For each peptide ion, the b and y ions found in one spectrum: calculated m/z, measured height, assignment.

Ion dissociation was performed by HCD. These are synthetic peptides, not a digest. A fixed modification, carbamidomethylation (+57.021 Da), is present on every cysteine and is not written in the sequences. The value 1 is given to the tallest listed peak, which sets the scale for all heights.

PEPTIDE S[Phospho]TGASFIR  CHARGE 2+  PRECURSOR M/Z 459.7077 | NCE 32
175.119 -- 0.16 y1+
261.655 -- 0.02 y4++
269.053 -- 0.05 b2+
288.203 -- 0.09 y2+
326.075 -- 0.01 b3+
435.271 -- 0.16 y3+
522.303 -- 0.50 y4+
593.341 -- 1.00 y5+
650.362 -- 0.58 y6+
751.410 -- 0.13 y7+

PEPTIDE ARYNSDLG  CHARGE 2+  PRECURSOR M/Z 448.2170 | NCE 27
189.123 -- 0.12 y2+
228.146 -- 0.02 b2+
253.130 -- 0.02 b4++
296.646 -- 0.03 b5++
354.159 -- 0.17 b6++
410.701 -- 0.03 b7++
505.252 -- 0.06 b4+
592.284 -- 0.06 b5+
707.311 -- 1.00 b6+
820.395 -- 0.02 b7+

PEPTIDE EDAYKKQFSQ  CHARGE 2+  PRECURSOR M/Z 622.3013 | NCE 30
147.076 -- 1.00 y1+
234.108 -- 0.37 y2+
245.077 -- 0.15 b2+
316.114 -- 0.22 b3+
464.748 -- 0.08 y7++
500.267 -- 0.37 y8++
549.267 -- 0.17 b9++
557.780 -- 0.22 y9++
637.330 -- 0.23 y5+
735.367 -- 0.07 b6+
765.425 -- 0.26 y6+
863.426 -- 0.07 b7+
928.489 -- 0.17 y7+
999.526 -- 0.07 y8+
1010.494 -- 0.07 b8+
1097.526 -- 0.12 b9+

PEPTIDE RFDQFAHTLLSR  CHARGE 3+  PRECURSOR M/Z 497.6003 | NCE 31
175.119 -- 0.34 y1+
262.151 -- 0.08 y2+
274.135 -- 0.04 b4++
304.177 -- 0.03 b2+
363.716 -- 0.36 y6++
375.235 -- 0.27 y3+
399.235 -- 0.04 y7++
419.204 -- 0.25 b3+
451.717 -- 0.32 b7++
472.769 -- 0.04 y8++
488.319 -- 0.43 y4+
502.241 -- 0.17 b8++
536.799 -- 0.04 y9++
547.262 -- 0.43 b4+
558.783 -- 0.04 b9++
589.367 -- 1.00 y5+
615.325 -- 0.03 b10++
658.841 -- 0.05 b11++
667.846 -- 0.04 y11++
694.331 -- 0.29 b5+
726.426 -- 0.33 y6+
765.368 -- 0.72 b6+
797.463 -- 0.07 y7+

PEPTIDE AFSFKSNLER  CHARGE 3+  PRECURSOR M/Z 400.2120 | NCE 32
175.119 -- 0.25 y1+
219.113 -- 0.09 b2+
304.162 -- 0.06 y2+
373.711 -- 0.28 y6++
417.246 -- 0.07 y3+
447.246 -- 0.09 y7++
490.762 -- 0.16 y8++
531.289 -- 0.15 y4+
564.296 -- 0.03 y9++
618.321 -- 1.00 y5+
746.416 -- 0.42 y6+
893.484 -- 0.04 y7+

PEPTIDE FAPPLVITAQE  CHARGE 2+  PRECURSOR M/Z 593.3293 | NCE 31
148.060 -- 1.00 y1+
219.113 -- 0.11 b2+
276.119 -- 0.51 y2+
347.156 -- 0.20 y3+
448.204 -- 0.17 y4+
561.288 -- 0.27 y5+
625.371 -- 0.67 b6+
738.455 -- 0.30 b7+
839.503 -- 0.09 b8+
910.540 -- 0.07 b9+

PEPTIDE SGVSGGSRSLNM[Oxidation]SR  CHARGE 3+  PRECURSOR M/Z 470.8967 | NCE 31
145.061 -- 0.06 b2+
175.119 -- 0.01 y1+
244.129 -- 0.08 b3+
331.161 -- 0.04 b4+
512.254 -- 0.04 y9++
523.229 -- 0.01 y4+
540.764 -- 0.37 y10++
575.269 -- 0.04 b12++
584.280 -- 1.00 y11++
633.815 -- 0.10 y12++
662.325 -- 0.07 y13++
723.345 -- 0.01 y6+

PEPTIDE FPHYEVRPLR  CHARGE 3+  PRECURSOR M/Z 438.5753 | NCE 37
175.119 -- 0.31 y1+
193.132 -- 0.02 y3++
245.128 -- 0.08 b2+
271.182 -- 0.02 y4++
273.129 -- 0.20 b4++
288.203 -- 0.02 y2+
320.716 -- 0.63 y5++
382.187 -- 0.02 b3+
385.256 -- 0.33 y3+
466.769 -- 1.00 y7++
535.299 -- 0.87 y8++
541.357 -- 0.01 y4+
583.825 -- 0.18 y9++
640.425 -- 0.05 y5+
769.468 -- 0.05 y6+
932.531 -- 0.06 y7+

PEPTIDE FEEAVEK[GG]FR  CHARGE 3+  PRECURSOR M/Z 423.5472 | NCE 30
175.119 -- 0.25 y1+
277.118 -- 0.67 b2+
282.666 -- 0.02 y3++
322.187 -- 0.81 y2+
347.188 -- 0.02 y4++
396.722 -- 0.07 y5++
406.161 -- 0.35 b3+
432.240 -- 0.02 y6++
477.198 -- 0.37 b4+
564.325 -- 0.74 y3+
576.266 -- 0.05 b5+
693.368 -- 1.00 y4+
792.436 -- 0.24 y5+
863.473 -- 0.20 y6+

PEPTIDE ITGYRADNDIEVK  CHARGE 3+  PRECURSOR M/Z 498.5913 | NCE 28
147.113 -- 0.08 y1+
215.139 -- 0.10 b2+
246.181 -- 0.14 y2+
375.224 -- 0.02 y3+
488.308 -- 0.05 y4+
503.733 -- 0.01 b9++
611.807 -- 0.02 y10++
640.318 -- 0.69 y11++
690.841 -- 1.00 y12++
717.378 -- 0.01 y6+
1006.459 -- 0.02 b9+

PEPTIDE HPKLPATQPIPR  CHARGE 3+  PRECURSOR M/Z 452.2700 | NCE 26
175.119 -- 0.01 y1+
235.119 -- 0.04 b2+
241.658 -- 0.15 y4++
272.172 -- 0.09 y2+
287.179 -- 0.02 b5++
322.698 -- 0.06 b6++
356.211 -- 0.01 y6++
373.221 -- 0.07 b7++
385.256 -- 0.03 y3+
437.251 -- 0.16 b8++
440.256 -- 0.03 y8++
476.298 -- 0.02 b4+
482.309 -- 1.00 y4+
609.372 -- 0.11 y11++
610.367 -- 0.09 y5+
644.388 -- 0.04 b6+
711.415 -- 0.05 y6+
745.436 -- 0.03 b7+
873.494 -- 0.03 b8+
879.505 -- 0.06 y8+
992.589 -- 0.01 y9+